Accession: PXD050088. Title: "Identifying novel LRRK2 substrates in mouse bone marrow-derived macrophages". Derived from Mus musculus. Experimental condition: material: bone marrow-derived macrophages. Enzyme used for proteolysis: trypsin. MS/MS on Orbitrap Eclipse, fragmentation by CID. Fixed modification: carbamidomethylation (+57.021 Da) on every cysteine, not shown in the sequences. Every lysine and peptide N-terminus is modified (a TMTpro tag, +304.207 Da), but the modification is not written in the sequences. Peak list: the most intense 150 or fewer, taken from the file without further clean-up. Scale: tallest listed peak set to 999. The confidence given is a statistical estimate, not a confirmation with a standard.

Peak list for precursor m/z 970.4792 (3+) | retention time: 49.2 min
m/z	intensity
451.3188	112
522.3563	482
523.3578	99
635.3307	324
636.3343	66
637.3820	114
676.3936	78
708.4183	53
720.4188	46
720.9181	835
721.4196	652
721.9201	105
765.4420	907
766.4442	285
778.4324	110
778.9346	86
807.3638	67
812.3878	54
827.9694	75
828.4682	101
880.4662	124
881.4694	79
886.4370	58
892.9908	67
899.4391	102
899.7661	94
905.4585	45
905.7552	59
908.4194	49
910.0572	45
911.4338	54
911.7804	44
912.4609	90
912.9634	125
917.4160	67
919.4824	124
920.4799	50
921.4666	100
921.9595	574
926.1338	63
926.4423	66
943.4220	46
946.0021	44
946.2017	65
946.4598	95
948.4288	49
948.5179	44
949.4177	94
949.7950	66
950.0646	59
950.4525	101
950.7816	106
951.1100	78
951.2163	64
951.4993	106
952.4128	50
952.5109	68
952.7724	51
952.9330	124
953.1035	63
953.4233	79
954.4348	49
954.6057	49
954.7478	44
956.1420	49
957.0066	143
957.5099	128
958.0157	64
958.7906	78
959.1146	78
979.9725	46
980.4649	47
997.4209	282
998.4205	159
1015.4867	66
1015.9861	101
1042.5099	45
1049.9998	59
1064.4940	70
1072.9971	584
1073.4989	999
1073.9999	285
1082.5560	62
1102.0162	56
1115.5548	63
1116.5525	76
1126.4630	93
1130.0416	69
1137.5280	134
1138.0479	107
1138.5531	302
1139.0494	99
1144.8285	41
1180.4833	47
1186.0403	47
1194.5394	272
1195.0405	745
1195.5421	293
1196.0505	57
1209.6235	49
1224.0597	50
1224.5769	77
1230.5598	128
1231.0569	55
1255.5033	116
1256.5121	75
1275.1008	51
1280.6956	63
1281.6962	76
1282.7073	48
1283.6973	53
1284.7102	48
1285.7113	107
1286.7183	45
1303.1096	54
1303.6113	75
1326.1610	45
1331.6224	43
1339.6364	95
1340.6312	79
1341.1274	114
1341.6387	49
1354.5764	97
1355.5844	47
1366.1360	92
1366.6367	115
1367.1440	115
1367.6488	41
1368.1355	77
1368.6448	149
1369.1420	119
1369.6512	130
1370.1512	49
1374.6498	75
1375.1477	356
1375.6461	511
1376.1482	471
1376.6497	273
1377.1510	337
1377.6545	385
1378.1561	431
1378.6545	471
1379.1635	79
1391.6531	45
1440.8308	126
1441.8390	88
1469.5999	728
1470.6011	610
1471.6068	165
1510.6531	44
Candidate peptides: {"GTGDCSDEEVDGKADGADAK": "99%"}
Molecular formula: C100[13C]21H196N26[15N]6O47S; Precursor error: -0.7 ppm; Backbone bonds with an ion: 13 of 19; Protein match: Myosin-9 (Myh9, Q8VDD5); Position in protein: 1938-1957; Organism: Mus musculus; Precursor neutral mass: 2908.416 Da
What each peak is:
m/z 1073.4989: b_15^2+ M+1
m/z 765.4420: y_5
m/z 720.9181: y_9^2+
m/z 1195.0405: b_18^2+ M+1
m/z 1469.5999: b_11
m/z 721.4196: y_9^2+ M+1
m/z 1470.6011: b_11 M+1
m/z 1072.9971: b_15^2+
m/z 522.3563: y_2
m/z 635.3307: b_4
m/z 1195.5421: b_18^2+ M+2
m/z 766.4442: y_5 M+1
m/z 1073.9999: b_15^2+ M+2
m/z 997.4209: b_7
m/z 1194.5394: b_18^2+
m/z 1471.6068: b_11 M+2
m/z 998.4205: b_7 M+1
m/z 957.0066: y_13^2+
m/z 957.5099: y_13^2+ M+1
m/z 1440.8308: y_9
m/z 880.4662: y_6
m/z 1255.5033: b_9
m/z 637.3820: y_3
m/z 451.3188: y_1
m/z 778.4324: y_10^2+
m/z 1138.0479: y_16^2+
m/z 951.4993: y_7
m/z 721.9201: y_9^2+ M+2
m/z 1015.9861: b_14^2+ M+1
m/z 828.4682: y_11^2+ M+1
m/z 523.3578: y_2 M+1
m/z 1354.5764: b_10
m/z 1126.4630: b_8
m/z 1441.8390: y_9 M+1
m/z 778.9346: y_10^2+ M+1
m/z 881.4694: y_6 M+1
m/z 676.3936: internal-DGKA
m/z 1256.5121: b_9 M+1
m/z 827.9694: y_11^2+
m/z 1064.4940: b_15-NH3^2+
m/z 952.5109: y_7 M+1
m/z 636.3343: b_4 M+1
m/z 1015.4867: b_14^2+
m/z 958.0157: y_13^2+ M+2
m/z 1196.0505: b_18^2+ M+3
m/z 708.4183: y_4
m/z 1355.5844: b_10 M+1
m/z 979.9725: b_13^2+